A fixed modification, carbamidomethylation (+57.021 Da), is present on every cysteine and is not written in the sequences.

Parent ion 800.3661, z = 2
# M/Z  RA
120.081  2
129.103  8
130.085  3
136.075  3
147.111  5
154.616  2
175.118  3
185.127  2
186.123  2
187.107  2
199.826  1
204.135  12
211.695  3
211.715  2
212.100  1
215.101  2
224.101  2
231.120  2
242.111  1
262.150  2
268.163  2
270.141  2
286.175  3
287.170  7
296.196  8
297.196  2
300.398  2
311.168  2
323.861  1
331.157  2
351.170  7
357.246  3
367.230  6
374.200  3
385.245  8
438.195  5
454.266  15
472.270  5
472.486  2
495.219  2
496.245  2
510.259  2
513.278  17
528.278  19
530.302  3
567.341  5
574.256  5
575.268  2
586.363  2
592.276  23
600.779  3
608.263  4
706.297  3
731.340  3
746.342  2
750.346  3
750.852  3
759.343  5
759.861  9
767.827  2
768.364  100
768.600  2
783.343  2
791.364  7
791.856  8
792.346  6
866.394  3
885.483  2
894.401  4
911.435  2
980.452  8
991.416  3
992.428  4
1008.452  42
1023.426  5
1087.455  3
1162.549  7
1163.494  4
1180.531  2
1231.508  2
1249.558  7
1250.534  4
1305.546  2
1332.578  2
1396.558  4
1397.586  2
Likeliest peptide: RLQDW(diox)YNPGSM(ox)GK - 0.90
Chemical formula: C68H102N20O23S
Taxon: Arabidopsis thaliana
Observed mass: 1598.718 Da
What each peak is:
y1	147.111
y2	204.135
y3	351.170
y4	438.195
y5	495.219
y6	592.276
y9	1087.455
b4	513.278
b5	731.340
b6	894.401
b7	1008.452
b9	1162.549
b10	1249.558
y1-H2O	129.103
y1-NH3	130.085
y2-H2O	186.123
y2-NH3	187.107
y3-CH4SO	287.170
y6-CH4SO	528.278
y6-H2O	574.256
b4-NH3	496.245
b7-NH3	991.416
a7	980.452
prec-CH4SO 2+	768.364
prec-H2O 2+	791.364
prec-NH3 2+	791.856
int PGS-H2O	224.101
int PGS	242.111
Y immonium	136.075
b7-NH3 M+1	992.428

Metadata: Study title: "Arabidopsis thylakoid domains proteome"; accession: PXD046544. The sample was sourced from Arabidopsis thaliana. The sample: strain: Col-0; genotype: wild type; material: thylakoid stroma lamellae fraction. Digestion of the proteins employed trypsin. Measured on Q Exactive (HCD).